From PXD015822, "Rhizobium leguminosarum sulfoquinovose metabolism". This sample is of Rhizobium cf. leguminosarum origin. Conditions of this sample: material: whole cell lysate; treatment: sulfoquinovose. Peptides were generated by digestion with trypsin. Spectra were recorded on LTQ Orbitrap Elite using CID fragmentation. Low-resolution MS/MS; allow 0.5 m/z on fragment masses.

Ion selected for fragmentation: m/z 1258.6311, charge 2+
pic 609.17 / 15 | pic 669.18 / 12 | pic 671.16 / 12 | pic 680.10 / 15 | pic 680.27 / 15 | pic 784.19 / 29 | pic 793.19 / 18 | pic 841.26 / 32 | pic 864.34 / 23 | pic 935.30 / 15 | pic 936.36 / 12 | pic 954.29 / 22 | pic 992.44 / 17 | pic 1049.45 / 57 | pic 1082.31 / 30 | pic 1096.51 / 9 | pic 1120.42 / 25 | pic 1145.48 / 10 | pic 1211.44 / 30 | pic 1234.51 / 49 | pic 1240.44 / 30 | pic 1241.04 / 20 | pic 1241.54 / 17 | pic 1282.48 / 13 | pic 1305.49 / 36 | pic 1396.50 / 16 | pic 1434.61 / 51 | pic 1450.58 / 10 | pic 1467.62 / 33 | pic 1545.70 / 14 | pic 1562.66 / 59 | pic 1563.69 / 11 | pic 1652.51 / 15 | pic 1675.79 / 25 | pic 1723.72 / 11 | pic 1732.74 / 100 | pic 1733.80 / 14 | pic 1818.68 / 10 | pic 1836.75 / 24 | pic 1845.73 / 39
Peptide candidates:
#1 DPDLTELGIQEANAGGAALAEYGIK (near certain)
PTMs: none
Molecular formula: C109H174N28O40
Intensity explained: 88%
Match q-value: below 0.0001
Residues the ladder does not order: D1-E6, E21-K25
Interpreted peaks: 609.17 y5, 680.27 y6, 793.19 y7, 864.34 y8, 935.30 y9, 992.44 y10, 1049.45 y11, 1120.42 y12, 1234.51 y13, 1305.49 y14, 1434.61 y15, 1562.66 y16, 1675.79 y17, 1732.74 y18, 1845.73 y19, 671.16 b6, 784.19 b7, 841.26 b8, 954.29 b9, 1082.31 b10, 1211.44 b11, 1282.48 b12, 1396.50 b13, 1467.62 b14, 1652.51 b17, 1723.72 b18, 1836.75 b19, 1545.70 y16-NH3, 1450.58 b14-NH3, 1818.68 b19-H2O, 1563.69 y16 isotope, 1733.80 y18 isotope